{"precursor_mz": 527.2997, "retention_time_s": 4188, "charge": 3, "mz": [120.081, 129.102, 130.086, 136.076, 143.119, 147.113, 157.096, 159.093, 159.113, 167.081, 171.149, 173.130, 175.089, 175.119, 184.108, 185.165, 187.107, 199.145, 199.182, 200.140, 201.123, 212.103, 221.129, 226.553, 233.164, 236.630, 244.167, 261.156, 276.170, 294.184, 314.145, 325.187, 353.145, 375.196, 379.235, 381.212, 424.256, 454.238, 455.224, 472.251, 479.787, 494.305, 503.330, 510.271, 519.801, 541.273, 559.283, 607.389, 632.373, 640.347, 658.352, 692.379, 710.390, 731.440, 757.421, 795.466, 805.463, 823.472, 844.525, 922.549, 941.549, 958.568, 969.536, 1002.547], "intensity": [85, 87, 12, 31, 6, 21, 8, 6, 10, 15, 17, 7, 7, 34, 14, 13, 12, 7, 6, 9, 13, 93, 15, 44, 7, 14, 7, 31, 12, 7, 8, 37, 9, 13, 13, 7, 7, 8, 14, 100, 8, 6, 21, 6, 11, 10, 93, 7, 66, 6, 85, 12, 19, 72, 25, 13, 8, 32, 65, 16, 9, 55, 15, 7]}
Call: FKFLSSLVVSPNGGK
Estimated confidence: 99%
Other contenders: none
Formula: C74H118N18O20 | Calculated monoisotopic mass: 1578.8770 Da | Precursor mass error: +0.2 ppm | Share of listed intensity explained: 55% | Bonds covered: 9 of 14 | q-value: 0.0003 | Taxon: Fervidobacterium pennivorans | Measured neutral mass: 1578.877 Da | Order taken from the database: F1-K2, F3-S6
Assignments: 472.251 [y5], 559.283 [y6], 212.103 [int(PN)], 129.102 [y1-H2O], 658.352 [y7], 120.081 [imm(F)], 823.472 [b7], 261.156 [y3], 757.421 [y8], 147.113 [y1], 710.390 [b6], 171.149 [int(VV-CO)], 455.224 [y5-NH3], 236.630 [y5²⁺], 184.108 [int(PN-CO)], 375.196 [y4], 201.123 [int(LS)], 276.170 [b2], 130.086 [y1-NH3], 187.107 [y2-NH3], 692.379 [b6-H2O], 541.273 [y6-H2O], 805.463 [b7-H2O], 173.130 [int(LS-CO)], 199.145 [int(VV)], 640.347 [y7-H2O]

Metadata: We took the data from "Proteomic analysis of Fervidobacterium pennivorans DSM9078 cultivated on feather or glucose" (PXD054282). The material is from Fervidobacterium pennivorans DSM 9078. Conditions of this sample: strain: DSM 9078; genome: CP003260. Protease: trypsin. What were the spectra measured on? Orbitrap Exploris 480.